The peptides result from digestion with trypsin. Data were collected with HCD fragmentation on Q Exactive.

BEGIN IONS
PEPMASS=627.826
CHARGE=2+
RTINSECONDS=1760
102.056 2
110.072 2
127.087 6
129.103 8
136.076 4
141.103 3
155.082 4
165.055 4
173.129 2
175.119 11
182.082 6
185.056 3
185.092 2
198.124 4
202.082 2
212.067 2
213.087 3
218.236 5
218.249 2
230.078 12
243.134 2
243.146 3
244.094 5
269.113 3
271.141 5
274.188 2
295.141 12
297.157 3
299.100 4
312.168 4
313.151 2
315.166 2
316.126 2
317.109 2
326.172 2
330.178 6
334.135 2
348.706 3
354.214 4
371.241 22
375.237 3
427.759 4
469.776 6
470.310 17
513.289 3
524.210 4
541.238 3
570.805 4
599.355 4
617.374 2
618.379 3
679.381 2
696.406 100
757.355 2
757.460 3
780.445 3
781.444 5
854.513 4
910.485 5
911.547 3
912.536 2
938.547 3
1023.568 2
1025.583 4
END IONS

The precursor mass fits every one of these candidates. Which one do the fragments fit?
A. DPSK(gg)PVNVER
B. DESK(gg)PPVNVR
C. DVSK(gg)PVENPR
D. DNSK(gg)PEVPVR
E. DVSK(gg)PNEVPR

D, sequence DNSK(gg)PEVPVR.

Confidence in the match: 0.99
Fragment ions:
102.056: imm E
175.119: y1
202.082: a2
212.067: b2-H2O
230.078: b2
274.188: y2
299.100: b3-H2O
312.168: internal SK(gg)-H2O
317.109: b3
326.172: internal PEV
330.178: internal SK(gg)
348.706: y6++
354.214: y3-NH3
371.241: y3
469.776: y7++
470.310: y4
513.289: y8++
541.238: b4-H2O
599.355: y5
679.381: y6-NH3
696.406: y6
938.547: y7
1025.583: y8